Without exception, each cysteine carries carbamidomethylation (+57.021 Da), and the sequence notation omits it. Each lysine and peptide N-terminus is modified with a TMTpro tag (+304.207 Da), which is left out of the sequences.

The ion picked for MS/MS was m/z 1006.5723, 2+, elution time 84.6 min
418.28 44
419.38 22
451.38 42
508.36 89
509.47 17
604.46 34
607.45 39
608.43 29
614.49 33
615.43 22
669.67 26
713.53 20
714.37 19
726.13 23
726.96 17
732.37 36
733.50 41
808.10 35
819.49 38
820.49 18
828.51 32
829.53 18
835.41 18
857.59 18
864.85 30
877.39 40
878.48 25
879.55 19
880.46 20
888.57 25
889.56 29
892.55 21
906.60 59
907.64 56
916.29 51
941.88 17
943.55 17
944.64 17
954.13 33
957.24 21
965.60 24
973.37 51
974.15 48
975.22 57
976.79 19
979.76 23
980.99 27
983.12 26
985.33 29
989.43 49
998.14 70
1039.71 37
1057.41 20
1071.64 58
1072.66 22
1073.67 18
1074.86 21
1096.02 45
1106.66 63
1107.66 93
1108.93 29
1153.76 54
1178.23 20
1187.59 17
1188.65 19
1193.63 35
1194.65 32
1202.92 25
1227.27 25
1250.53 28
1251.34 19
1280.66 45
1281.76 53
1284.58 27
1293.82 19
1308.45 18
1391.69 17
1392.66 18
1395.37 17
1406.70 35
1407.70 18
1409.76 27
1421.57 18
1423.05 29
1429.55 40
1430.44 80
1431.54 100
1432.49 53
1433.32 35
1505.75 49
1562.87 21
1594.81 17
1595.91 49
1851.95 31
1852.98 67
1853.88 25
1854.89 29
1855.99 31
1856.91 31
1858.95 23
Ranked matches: {"LSVQSSPECIVGK": "firm"}
Modified residues: only the fixed ones | Explained intensity: 21% | Bond coverage: 9 of 12 | Protein match: Coagulation factor XIII A chain (F13a1, O08619) | Position in protein: 145-157 | Species: Rattus norvegicus | Measured neutral mass: 2011.130 Da
What each peak is:
b1+	418.28
y1+	451.38
y2+	508.36
y2+ isotope	509.47
b3+	604.46
y3+	607.45
b4+	732.37
b5+	819.49
b5+ isotope	820.49
y5+	880.46
b6-H2O+	888.57
b6-NH3+	889.56
b6+	906.60
y7+	1106.66
y8+	1193.63
y8+ isotope	1194.65
y9+	1280.66
y10-NH3+	1391.69
y10-NH3+ isotope	1392.66
y12+	1594.81

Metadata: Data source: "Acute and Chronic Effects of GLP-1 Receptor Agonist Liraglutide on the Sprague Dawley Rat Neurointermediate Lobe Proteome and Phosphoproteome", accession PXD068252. Sample organism: Rattus norvegicus. Sample details: material: neurointermediate lobe of pituitary; strain: Sprague Dawley; fraction: 12. Cleavage enzyme: trypsin. Fragmentation: CID; instrument: Orbitrap Fusion Lumos. The fragment scans are low resolution (about ±0.5 m/z).